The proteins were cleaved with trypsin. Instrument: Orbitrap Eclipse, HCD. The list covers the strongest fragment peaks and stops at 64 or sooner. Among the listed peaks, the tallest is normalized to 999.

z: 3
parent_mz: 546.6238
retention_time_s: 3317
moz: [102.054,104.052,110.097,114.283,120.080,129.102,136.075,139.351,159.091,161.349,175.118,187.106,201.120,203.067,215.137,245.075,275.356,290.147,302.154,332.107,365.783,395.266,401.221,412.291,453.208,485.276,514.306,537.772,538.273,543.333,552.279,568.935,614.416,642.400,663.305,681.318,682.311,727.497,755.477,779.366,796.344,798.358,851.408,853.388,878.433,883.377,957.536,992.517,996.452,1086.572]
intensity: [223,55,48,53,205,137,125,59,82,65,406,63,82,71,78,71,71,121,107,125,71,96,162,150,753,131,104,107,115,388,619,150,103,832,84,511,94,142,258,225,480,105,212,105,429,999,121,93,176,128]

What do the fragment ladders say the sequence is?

The precursor at m/z 546.6238, charge 3+, has a neutral mass of 1636.850 Da.

y ladder, read from the C-terminal end, beginning with water plus a proton (19.018):
y1 175.118: +156.100 = R
y2 290.147: +115.029 = D
y3 453.208: +163.061 = Y
y4 552.279: +99.071 = V
y5 681.318: +129.039 = E
y6 796.344: +115.026 = D
y7 883.377: +87.033 = S
y8 996.452: +113.075 = L/I
Remainder from the last y ion to MH+: 641.40 = an unresolved gap

We read the b series from the N-terminus, starting from a proton (1.007):
b ion 412.291: +411.284 = an unresolved gap
b ion 543.333: +131.042 = M
b ion 642.400: +99.067 = V
b ion 755.477: +113.077 = L/I
b ion 957.536: +202.059 = a gap consistent with A + M, or C + V, or D + S
b ion 1086.572: +129.036 = E

Putting the steps together: {411.284}MVLSDEVYDR. This is not a full sequence. L = Leu or Ile.

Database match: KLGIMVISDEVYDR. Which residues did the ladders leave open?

- KLGI: calculated 411.285, observed 411.284
Its calculated mass is 1636.849 Da, and the precursor gives 1636.850.

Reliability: 99%
Peak annotations: 175.118 -> y1 | 290.147 -> y2 | 453.208 -> y3 | 552.279 -> y4 | 681.318 -> y5 | 796.344 -> y6 | 883.377 -> y7 | 996.452 -> y8 | 412.291 -> b4 | 543.333 -> b5 | 642.400 -> b6 | 755.477 -> b7 | 957.536 -> b9 | 1086.572 -> b10 | 663.305 -> y5-H2O | 395.266 -> b4-NH3 | 203.067 -> internal SD | 245.075 -> internal DE | 302.154 -> internal GIM | 332.107 -> internal SDE | 401.221 -> internal GIMV | 102.054 -> imm E | 104.052 -> imm M | 136.075 -> imm Y